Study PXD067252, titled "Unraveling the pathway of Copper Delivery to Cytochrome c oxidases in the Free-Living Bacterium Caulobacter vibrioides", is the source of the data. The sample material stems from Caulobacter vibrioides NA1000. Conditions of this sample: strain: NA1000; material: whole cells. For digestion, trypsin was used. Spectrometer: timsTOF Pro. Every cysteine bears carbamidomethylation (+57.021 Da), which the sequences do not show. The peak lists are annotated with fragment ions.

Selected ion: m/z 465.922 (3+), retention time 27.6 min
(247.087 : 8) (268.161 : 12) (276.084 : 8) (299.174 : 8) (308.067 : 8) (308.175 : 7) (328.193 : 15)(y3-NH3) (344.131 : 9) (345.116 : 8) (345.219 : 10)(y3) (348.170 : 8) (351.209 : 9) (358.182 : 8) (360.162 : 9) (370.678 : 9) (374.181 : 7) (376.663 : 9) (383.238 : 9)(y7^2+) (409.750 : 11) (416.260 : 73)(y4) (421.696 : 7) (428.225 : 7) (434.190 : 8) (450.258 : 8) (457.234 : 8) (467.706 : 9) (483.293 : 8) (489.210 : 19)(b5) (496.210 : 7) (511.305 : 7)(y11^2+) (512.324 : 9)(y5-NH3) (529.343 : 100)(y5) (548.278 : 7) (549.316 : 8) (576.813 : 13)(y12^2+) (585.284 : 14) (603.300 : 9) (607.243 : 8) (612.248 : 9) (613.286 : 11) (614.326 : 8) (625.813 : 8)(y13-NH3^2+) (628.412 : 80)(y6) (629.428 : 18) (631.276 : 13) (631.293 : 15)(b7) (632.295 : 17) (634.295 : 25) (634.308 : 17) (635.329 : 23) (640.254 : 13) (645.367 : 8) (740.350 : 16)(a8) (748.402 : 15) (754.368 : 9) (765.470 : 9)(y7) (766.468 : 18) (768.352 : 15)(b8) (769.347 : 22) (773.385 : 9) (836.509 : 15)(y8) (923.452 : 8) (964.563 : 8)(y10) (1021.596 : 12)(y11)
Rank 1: KDMGGAAHVLALGR
ID confidence: very high, 99%
PTMs: none; Chemical formula: C59H102N20O17S; Calculated monoisotopic mass: 1394.7453 Da; Bonds covered: 10 of 13; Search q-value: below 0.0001; Protein: Leucyl aminopeptidase (CCNA_03032, A0A0H3CDR6); Precursor neutral mass: 1394.744 Da; Residues the ladder does not order: K1-D2, L12-R14